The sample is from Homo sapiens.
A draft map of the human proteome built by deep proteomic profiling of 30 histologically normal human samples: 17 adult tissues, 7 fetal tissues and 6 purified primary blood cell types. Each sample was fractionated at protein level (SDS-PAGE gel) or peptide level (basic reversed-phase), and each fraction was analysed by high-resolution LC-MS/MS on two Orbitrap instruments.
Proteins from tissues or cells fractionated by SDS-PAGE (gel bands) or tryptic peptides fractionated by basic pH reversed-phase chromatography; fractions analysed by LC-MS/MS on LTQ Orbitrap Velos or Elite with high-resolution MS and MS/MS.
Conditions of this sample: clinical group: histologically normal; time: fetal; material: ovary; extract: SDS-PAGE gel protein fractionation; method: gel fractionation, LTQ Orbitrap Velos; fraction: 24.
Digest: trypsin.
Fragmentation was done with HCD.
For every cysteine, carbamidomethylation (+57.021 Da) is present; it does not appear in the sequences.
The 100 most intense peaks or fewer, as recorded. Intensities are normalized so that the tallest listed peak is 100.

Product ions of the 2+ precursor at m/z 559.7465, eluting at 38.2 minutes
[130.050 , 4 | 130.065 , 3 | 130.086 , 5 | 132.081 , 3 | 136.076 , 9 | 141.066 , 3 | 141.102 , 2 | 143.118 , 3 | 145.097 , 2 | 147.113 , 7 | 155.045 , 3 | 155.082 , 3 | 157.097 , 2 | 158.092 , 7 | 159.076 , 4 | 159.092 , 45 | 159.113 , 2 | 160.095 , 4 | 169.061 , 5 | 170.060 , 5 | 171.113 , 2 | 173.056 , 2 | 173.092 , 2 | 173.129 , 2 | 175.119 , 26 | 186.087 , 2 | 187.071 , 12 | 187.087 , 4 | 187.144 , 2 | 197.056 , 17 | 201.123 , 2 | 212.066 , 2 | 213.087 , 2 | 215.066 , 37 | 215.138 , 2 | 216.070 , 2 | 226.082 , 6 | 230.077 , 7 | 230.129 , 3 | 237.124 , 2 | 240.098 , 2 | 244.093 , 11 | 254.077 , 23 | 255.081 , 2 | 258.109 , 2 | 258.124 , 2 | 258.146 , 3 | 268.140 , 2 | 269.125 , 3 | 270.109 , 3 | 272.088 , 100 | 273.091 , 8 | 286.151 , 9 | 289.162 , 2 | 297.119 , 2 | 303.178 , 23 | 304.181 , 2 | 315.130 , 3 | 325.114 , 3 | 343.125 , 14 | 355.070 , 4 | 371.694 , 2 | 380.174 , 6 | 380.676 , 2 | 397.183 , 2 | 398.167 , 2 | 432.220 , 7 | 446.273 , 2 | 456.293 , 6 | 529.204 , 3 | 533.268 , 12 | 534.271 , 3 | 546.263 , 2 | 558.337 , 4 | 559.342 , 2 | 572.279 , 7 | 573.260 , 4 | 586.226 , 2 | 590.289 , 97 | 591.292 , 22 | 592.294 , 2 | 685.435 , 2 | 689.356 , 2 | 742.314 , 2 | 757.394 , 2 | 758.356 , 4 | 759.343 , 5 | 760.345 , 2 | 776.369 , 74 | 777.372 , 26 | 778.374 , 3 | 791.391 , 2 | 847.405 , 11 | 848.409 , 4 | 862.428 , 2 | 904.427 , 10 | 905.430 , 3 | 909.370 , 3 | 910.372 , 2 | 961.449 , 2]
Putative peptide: (ac)-DGGAWGTEQR, probability 99%
PTMs: acetylation on the N-terminus | Error: -0.4 ppm | Intensity explained: 82% | Taxon: Homo sapiens
Ion assignments: 130.05 -> a1; 141.07 -> internal GT-H2O; 158.09 -> y1-NH3; 159.08 -> internal GT; 159.09 -> immonium W; 160.10 -> immonium W isotope; 175.12 -> y1; 186.09 -> internal GGA; 187.07 -> a2; 197.06 -> b2-H2O; 215.07 -> b2; 216.07 -> b2 isotope; 230.13 -> internal AW-CO; 240.10 -> internal EQ-H2O; 244.09 -> a3; 254.08 -> b3-H2O; 255.08 -> b3-H2O isotope; 258.11 -> internal EQ; 258.12 -> internal AW; 272.09 -> b3; 273.09 -> b3 isotope; 286.15 -> y2-NH3; 303.18 -> y2; 304.18 -> y2 isotope; 315.13 -> a4; 325.11 -> b4-H2O; 343.13 -> b4; 380.17 -> y6-NH3++; 380.68 -> y6-NH3++ isotope; 432.22 -> y3; 529.20 -> b5; 533.27 -> y4; 534.27 -> y4 isotope; 572.28 -> y5-H2O; 573.26 -> y5-NH3; 586.23 -> b6; 590.29 -> y5; 591.29 -> y5 isotope; 592.29 -> y5 2nd isotope; 758.36 -> y6-H2O; 759.34 -> y6-NH3; 760.35 -> y6-NH3 isotope; 776.37 -> y6; 777.37 -> y6 isotope; 778.37 -> y6 2nd isotope; 847.41 -> y7; 848.41 -> y7 isotope; 904.43 -> y8; 905.43 -> y8 isotope; 961.45 -> y9